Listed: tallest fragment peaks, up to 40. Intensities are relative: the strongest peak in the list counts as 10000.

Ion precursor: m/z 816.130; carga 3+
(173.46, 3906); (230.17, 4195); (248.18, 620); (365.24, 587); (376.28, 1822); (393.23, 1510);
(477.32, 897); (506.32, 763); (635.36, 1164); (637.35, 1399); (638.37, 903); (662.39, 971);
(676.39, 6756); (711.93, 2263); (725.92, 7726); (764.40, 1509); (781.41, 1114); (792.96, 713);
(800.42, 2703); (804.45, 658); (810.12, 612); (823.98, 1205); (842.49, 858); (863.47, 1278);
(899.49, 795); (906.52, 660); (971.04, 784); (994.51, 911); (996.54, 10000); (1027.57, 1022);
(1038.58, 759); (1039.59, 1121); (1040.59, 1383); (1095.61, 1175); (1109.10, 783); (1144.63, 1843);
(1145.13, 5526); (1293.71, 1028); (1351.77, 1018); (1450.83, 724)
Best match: [TMT6plex]-YLEEVMK[TMT6plex]VPVYC[Carbamidomethyl]TK[TMT6plex] - 99%
Modifications: a TMT 6/10/11-plex tag on the N-terminus, a TMT 6/10/11-plex tag on K7, carbamidomethylation on C12 and a TMT 6/10/11-plex tag on K14 | Molecular formula: C104[13C]12H187N20[15N]3O29S2 | Calculated monoisotopic mass: 2445.3620 Da | Backbone bonds with an ion: 13 of 13 | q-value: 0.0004 | Protein: Phosphoacetylglucosamine mutase (PGM3, O95394) | Observed mass: 2445.368 Da
Assigned peaks: y1 (376.28), y2 (477.32), y3 (637.35), y4 (800.42), y5 (899.49), y6 (996.54), y7 (1095.61), y11^2 (906.52), y12^2 (971.04), y13^2 (1027.57), b1 (393.23), b2 (506.32), b3 (635.36), b4 (764.40), b5 (863.47), b6 (994.51), b7 (1351.77), b7^2 (676.39), b8 (1450.83), b8^2 (725.92), b10^2 (823.98), a1 (365.24), precursor-H2O^3 (810.12), whole tag (230.17)

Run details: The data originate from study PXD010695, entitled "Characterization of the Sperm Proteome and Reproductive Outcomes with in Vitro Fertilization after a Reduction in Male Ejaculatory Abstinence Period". The origin of the sample is Homo sapiens. Recorded for this sample: material: sperm from semen; clinical group: normal. Protein cleavage by trypsin. Spectra were acquired by HCD fragmentation; the instrument was Orbitrap Fusion.